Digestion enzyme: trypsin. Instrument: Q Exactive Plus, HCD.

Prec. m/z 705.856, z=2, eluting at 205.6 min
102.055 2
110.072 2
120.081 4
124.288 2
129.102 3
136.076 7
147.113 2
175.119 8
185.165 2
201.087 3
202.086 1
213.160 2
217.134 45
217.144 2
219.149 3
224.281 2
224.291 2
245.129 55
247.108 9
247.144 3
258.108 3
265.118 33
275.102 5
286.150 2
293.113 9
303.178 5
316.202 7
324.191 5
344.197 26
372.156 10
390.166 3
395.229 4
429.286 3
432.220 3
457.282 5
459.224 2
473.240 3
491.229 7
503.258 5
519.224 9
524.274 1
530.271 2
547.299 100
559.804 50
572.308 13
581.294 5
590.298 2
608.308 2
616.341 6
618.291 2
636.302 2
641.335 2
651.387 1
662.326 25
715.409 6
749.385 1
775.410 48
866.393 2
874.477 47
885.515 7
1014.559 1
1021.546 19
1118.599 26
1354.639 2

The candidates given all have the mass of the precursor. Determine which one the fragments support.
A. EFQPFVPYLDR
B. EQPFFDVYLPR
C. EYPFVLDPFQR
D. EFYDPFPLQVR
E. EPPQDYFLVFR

(C)
Count of matched b and y ions: 2 for A, 4 for B, 14 for C, 2 for D and 2 for E.

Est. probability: 0.99
Peak labels: 175.119 = y1; 303.178 = y2; 547.299 = y4; 662.326 = y5; 775.410 = y6; 874.477 = y7; 1021.546 = y8; 1118.599 = y9; 559.804 = y9(2+); 641.335 = y10(2+); 293.113 = b2; 390.166 = b3; 636.302 = b5; 749.385 = b6; 286.150 = y2-NH3; 530.271 = y4-NH3; 275.102 = b2-H2O; 372.156 = b3-H2O; 519.224 = b4-H2O; 618.291 = b5-H2O; 102.055 = a1; 265.118 = a2; 608.308 = a5; 185.165 = internal VL-CO; 213.160 = internal VL; 217.134 = internal PF-CO; 219.149 = internal FV-CO; 245.129 = internal PF; 247.144 = internal FV; 344.197 = internal PFV; 457.282 = internal PFVL; 473.240 = internal LDPF; 572.308 = internal PFVLD; 120.081 = imm F; 136.076 = imm Y